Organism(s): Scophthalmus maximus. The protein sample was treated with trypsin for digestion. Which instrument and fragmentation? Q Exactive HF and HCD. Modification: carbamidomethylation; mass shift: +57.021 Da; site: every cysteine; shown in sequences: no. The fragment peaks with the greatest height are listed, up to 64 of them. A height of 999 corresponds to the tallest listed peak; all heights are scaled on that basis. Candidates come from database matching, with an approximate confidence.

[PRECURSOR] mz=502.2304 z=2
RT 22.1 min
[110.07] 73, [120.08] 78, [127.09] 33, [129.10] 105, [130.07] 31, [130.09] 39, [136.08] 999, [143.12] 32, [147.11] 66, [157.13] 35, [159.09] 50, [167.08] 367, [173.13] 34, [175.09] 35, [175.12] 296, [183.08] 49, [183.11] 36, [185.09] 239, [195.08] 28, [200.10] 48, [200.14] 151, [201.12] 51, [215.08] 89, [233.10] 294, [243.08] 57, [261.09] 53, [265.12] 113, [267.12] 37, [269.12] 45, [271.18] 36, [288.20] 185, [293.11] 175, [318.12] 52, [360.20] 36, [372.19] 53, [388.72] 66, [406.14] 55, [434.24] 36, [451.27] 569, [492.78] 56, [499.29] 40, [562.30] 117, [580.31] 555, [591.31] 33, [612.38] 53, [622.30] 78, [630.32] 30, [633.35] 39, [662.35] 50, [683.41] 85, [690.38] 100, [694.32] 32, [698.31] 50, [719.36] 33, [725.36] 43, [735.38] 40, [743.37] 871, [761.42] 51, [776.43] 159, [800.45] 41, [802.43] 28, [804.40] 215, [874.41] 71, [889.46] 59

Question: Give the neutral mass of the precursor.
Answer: Neutral mass: 1002.446 Da; formula: (m/z − 1.00728) × 2.

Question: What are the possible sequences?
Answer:
  EMYEYIR	99%

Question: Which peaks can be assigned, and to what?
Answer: {"175.12": "y1", "288.20": "y2", "451.27": "y3", "580.31": "y4", "743.37": "y5", "372.19": "y5++", "874.41": "y6", "261.09": "b2", "271.18": "y2-NH3", "434.24": "y3-NH3", "562.30": "y4-H2O", "725.36": "y5-H2O", "243.08": "b2-H2O", "406.14": "b3-H2O", "233.10": "a2", "265.12": "internal YE-CO", "293.11": "internal YE", "136.08": "imm Y"}

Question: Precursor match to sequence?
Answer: Theoretical m/z 502.2313; mass error -1.8 ppm.

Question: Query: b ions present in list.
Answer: b2.

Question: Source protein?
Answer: NADH:ubiquinone oxidoreductase subunit C2 (ndufc2, A0A8D3D0B2), residues 84 to 90.

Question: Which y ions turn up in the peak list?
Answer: y1, y2, y3, y4, y5 and y6.